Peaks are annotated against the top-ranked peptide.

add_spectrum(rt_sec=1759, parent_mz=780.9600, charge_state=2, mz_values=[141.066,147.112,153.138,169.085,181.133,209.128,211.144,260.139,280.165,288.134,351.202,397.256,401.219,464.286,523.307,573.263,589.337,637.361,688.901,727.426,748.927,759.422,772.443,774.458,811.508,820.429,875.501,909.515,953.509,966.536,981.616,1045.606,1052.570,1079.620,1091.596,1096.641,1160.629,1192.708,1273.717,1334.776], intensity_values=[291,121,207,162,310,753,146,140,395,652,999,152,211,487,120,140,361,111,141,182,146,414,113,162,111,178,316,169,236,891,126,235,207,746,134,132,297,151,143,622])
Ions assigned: 147.112: y1 +K | 397.256: y3 +HI | 909.515: y8 | 966.536: y9 +G | 1079.620: y10 +L | 1192.708: y11 +I | 1334.776: y13 +AA | 209.128: b2-H2O | 280.165: b3-H2O | 351.202: b4-H2O | 464.286: b5-H2O | 772.443: precursor-NH3++
Likeliest peptide: (ac)-LAAAILGGVDQIHIK 99%
Molecular formula: C71H121N19O20; Precursor error: +1.2 ppm; Intensity explained: 48%; Order taken from the database: L1-A2, G8-I12, H13-I14

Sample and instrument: The biological material was derived from Homo sapiens. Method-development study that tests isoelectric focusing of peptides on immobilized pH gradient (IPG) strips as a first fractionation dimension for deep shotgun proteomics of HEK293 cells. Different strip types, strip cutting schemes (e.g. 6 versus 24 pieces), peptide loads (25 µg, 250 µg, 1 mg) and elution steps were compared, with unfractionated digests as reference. Sample details: run type: fraction series; strain: HEK293; material: cells; fraction: 16. The proteins were cleaved with trypsin. Fragmented using HCD.